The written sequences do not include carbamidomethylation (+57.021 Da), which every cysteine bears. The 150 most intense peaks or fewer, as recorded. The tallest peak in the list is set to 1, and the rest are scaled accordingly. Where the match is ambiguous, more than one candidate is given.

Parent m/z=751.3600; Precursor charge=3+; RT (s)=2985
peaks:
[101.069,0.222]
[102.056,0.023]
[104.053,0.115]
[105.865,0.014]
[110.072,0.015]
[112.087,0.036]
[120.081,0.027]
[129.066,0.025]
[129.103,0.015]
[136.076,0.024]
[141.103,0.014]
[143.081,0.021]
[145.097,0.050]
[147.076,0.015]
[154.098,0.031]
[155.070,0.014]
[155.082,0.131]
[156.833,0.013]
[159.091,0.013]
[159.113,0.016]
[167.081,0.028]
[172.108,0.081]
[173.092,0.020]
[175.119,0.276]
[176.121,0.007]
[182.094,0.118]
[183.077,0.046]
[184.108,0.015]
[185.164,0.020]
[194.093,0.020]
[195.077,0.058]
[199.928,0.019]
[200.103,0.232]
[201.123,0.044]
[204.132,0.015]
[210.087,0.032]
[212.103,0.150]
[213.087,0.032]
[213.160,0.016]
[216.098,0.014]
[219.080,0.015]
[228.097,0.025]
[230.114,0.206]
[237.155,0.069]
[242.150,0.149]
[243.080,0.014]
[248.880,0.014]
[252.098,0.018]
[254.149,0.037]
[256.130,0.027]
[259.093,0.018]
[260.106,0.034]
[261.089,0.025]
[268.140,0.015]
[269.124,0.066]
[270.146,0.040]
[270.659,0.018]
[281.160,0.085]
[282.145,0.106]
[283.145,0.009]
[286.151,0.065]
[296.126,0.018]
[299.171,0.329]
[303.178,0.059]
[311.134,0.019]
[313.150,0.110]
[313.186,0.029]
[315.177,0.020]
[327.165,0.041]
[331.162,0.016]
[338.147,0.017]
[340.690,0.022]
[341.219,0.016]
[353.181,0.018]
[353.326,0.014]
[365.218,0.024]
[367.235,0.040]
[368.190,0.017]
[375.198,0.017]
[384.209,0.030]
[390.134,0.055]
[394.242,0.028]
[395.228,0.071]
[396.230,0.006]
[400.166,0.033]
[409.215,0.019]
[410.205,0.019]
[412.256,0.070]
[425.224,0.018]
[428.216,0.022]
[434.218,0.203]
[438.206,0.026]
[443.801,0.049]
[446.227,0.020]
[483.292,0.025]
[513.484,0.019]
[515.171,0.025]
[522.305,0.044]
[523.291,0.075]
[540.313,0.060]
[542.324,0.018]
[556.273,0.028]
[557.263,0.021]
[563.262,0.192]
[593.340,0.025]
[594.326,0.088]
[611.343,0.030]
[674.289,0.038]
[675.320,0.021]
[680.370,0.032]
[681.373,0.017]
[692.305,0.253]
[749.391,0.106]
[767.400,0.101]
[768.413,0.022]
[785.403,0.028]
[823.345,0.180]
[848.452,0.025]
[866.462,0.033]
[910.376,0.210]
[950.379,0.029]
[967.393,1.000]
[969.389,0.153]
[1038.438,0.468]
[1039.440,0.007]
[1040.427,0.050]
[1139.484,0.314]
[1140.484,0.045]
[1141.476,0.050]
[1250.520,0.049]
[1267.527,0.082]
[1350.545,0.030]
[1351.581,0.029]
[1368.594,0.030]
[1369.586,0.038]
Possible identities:
- QAVLQASSVTQTAGSMEQ(+0.98)MQR - 99%
Formula: C90H154N28O35S2; Calculated monoisotopic mass: 2251.0573 Da; Error: +0.4 ppm; Matched intensity: 77%; Bonds covered: 16 of 20; Neutral mass: 2251.058 Da; Residues the ladder does not order: Q1-A2, A6-V9
Peak identities: 101.069: a(1) | 102.056: imm E | 104.053: imm M | 112.087: imm R-NH3 | 129.066: internal-AG | 145.097: internal-TA-CO | 155.082: internal-TA-H2O | 172.108: a(2) | 173.092: internal-TA | 175.119: y(1) | 176.121: y(1) M+1 | 182.094: b(2)-H2O | 183.077: b(2)-NH3 | 185.164: internal-VL-CO | 200.103: b(2) | 201.123: internal-VT | 212.103: internal-TQ-H2O | 213.160: internal-VL | 216.098: internal-AGS | 219.080: internal-SM | 230.114: internal-TQ | 242.150: internal-LQ | 243.080: internal-ME-H2O | 259.093: internal-EQ(+0.98) | 260.106: internal-MQ | 261.089: internal-ME | 281.160: b(3)-H2O | 282.145: b(3)-NH3 | 286.151: y(2)-NH3 | 299.171: b(3) | 303.178: y(2) | 313.150: internal-TQT-H2O | 313.186: internal-LQA | 331.162: internal-TQT | 338.147: y(5)-NH3²⁺ | 341.219: internal-VLQ | 390.134: internal-MEQ(+0.98) | 394.242: b(4)-H2O | 395.228: b(4)-NH3 | 396.230: b(4)-NH3 M+1 | 412.256: b(4) | 434.218: y(3) | 522.305: b(5)-H2O | 523.291: b(5)-NH3 | 540.313: b(5) | 563.262: y(4) | 593.340: b(6)-H2O | 594.326: b(6)-NH3 | 674.289: y(5)-H2O | 680.370: b(7)-H2O | 681.373: b(7)-H2O M+1 | 692.305: y(5) | 767.400: b(8)-H2O | 823.345: y(6) | 910.376: y(7) | 950.379: y(8)-NH3 | 967.393: y(8) | 1038.438: y(9) | 1039.440: y(9) M+1 | 1139.484: y(10) | 1140.484: y(10) M+1 | 1250.520: y(11)-NH3 | 1267.527: y(11) | 1368.594: y(12) | 1369.586: y(12) M+1

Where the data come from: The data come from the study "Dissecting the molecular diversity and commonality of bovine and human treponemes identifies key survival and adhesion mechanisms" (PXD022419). Sample details: material: cell pellet. The proteins underwent trypsin digestion. Note that the instrument was Q Exactive.